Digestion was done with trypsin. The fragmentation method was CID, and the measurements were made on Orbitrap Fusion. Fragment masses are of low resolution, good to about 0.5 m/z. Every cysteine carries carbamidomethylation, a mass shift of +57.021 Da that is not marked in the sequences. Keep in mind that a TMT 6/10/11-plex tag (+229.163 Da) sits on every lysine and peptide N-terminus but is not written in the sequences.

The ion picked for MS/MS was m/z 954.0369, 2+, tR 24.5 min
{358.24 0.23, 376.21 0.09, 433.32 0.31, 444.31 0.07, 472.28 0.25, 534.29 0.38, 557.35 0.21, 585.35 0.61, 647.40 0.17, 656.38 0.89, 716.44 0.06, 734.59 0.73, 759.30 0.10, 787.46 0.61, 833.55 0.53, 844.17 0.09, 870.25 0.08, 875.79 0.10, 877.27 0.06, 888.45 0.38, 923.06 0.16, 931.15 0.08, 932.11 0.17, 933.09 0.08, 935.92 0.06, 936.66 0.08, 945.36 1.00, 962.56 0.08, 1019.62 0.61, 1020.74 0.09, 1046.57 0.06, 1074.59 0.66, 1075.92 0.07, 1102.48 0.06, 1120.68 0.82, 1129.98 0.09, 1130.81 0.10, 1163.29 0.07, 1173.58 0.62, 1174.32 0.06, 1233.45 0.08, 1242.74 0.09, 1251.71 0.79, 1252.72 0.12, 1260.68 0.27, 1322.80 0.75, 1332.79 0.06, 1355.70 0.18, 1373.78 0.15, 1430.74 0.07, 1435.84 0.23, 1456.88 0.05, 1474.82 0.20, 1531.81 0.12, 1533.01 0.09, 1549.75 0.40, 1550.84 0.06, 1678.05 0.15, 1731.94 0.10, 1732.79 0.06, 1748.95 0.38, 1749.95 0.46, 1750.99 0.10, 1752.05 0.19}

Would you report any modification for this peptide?
No, none.

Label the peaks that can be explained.
376.21 -> y1 +K, 433.32 -> y2 +G, 534.29 -> y3 +T, 647.40 -> y4 +L, 734.59 -> y5 +S, 833.55 -> y6 +V, 962.56 -> y7 +E, 1019.62 -> y8 +G, 1120.68 -> y9 +T, 1251.71 -> y10 +M, 1322.80 -> y11 +A, 1435.84 -> y12 +L, 1549.75 -> y13 +N, 358.24 -> b1 +Q, 472.28 -> b2 +N, 585.35 -> b3 +L, 656.38 -> b4 +A, 787.46 -> b5 +M, 888.45 -> b6 +T, 1074.59 -> b8 +GE, 1173.58 -> b9 +V, 1260.68 -> b10 +S, 1373.78 -> b11 +L, 1474.82 -> b12 +T, 1531.81 -> b13 +G, 716.44 -> y5-H2O, 1242.74 -> b10-H2O, 1355.70 -> b11-H2O, 1456.88 -> b12-H2O, 444.31 -> a2, 557.35 -> a3, 1046.57 -> a8, 945.36 -> prec-H2O 2+, 1020.74 -> y8 isotope, 1252.72 -> y10 isotope, 1550.84 -> y13 isotope

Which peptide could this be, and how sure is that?
QNLAMTGEVSLTGK 0.99